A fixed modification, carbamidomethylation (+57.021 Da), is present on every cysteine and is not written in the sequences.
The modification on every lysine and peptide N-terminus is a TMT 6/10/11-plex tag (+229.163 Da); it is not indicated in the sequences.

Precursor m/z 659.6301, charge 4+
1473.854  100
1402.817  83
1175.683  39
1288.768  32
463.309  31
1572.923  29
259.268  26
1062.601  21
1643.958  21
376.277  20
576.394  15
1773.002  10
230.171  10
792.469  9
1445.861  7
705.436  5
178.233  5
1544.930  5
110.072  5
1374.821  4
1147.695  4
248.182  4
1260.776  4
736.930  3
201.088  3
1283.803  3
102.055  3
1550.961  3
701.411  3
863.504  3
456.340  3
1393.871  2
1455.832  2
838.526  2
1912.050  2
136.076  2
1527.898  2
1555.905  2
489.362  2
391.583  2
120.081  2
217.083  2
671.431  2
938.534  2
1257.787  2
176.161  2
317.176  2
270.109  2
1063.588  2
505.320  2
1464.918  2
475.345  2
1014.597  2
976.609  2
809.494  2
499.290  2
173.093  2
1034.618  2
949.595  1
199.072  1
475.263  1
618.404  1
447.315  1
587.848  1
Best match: MNKTELINAVAEASELSK
Certainty: firm, 99%
Other possibilities: nothing close
Modifications: only the fixed ones
Calculated monoisotopic mass: 2634.4871 Da
Intensity explained: 82%
Bond coverage: 13 of 17
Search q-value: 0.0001
From protein: DNA-binding protein HU 1 (hbs, P08821)
Position in protein: 1-18
Measured neutral mass: 2634.491 Da
Stretches of unproven order: M1-E5
Marked peaks:
immonium E	102.06
internal AE-CO	173.09
internal SE-H2O	199.07
internal AE	201.09
internal SE	217.08
whole tag	230.17
y1	376.28
y2	463.31
y3	576.39
y4	705.44
y5	792.47
y6	863.50
b5	1062.60
y8	1063.59
a6	1147.70
b6	1175.68
a7	1260.78
b7	1288.77
a8	1374.82
b8	1402.82
a9	1445.86
b9-H2O	1455.83
b9	1473.85
a10	1544.93
b10-NH3	1555.91
b10	1572.92
b11	1643.96
b12	1773.00

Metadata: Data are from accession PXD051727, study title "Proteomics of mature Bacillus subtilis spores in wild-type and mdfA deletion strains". The sample was obtained from Bacillus subtilis PY79. Experimental condition: strain: PY79; material: mature spores; extract: high pH reversed-phase peptide fraction; fraction: 6. Cleavage enzyme: trypsin. Mass spectrometer used: Orbitrap Fusion.